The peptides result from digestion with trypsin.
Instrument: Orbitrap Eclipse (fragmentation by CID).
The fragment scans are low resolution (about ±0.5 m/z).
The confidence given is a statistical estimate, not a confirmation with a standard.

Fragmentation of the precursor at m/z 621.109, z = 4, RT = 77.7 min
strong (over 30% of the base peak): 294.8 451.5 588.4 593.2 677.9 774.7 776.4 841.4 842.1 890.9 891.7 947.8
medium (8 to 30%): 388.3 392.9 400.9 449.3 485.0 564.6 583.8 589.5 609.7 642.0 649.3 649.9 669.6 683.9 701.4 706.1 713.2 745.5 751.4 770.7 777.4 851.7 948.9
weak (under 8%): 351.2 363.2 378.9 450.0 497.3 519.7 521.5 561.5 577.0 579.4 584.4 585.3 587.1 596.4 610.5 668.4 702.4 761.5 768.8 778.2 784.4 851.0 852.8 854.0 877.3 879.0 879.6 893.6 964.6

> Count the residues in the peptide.
It has 16 residues.

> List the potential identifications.
[TMTpro]-YTRPGLPTFSQEVLHK[TMTpro] [near certain]

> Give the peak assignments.
y2^2+ 294.8; y4^2+ 400.9; y1 451.5; y2 588.4; y2 13C 589.5; b9^2+ 669.6; b15^3+ 677.9; y3 701.4; y3 13C 702.4; b10^2+ 713.2; y10^2+ 745.5; b12^2+ 841.4; y13^2+ 879.0; b5 879.6; b13^2+ 890.9; b14^2+ 947.8